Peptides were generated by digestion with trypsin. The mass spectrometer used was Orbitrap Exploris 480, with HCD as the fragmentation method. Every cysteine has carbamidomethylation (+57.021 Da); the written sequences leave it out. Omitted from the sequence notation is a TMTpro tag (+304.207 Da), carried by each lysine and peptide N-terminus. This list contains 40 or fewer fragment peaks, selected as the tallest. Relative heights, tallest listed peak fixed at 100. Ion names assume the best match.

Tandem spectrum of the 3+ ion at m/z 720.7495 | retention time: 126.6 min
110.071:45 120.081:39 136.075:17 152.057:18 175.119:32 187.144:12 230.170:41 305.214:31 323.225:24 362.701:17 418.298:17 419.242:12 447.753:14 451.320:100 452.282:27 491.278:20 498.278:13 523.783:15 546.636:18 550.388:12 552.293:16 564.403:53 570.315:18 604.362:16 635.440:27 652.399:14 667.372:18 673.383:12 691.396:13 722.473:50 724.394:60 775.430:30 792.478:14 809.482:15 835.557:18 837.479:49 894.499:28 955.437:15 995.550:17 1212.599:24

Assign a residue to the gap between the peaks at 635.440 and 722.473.
The match is serine (S): gap 87.033, residue mass 87.032.

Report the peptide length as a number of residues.
A total of 15 residues.

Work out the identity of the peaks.
- 120.081: immonium F
- 305.214: cleaved tag
- 451.320: y1
- 452.282: b1
- 564.403: y2
- 635.440: y3
- 667.372: b3
- 722.473: y4
- 724.394: b4
- 809.482: a5
- 835.557: y5
- 837.479: b5
- 894.499: b6
- 995.550: b7
- 1212.599: b9

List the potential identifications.
FTNGLGTCGLLSALK (99%)

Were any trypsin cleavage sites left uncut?
None were missed.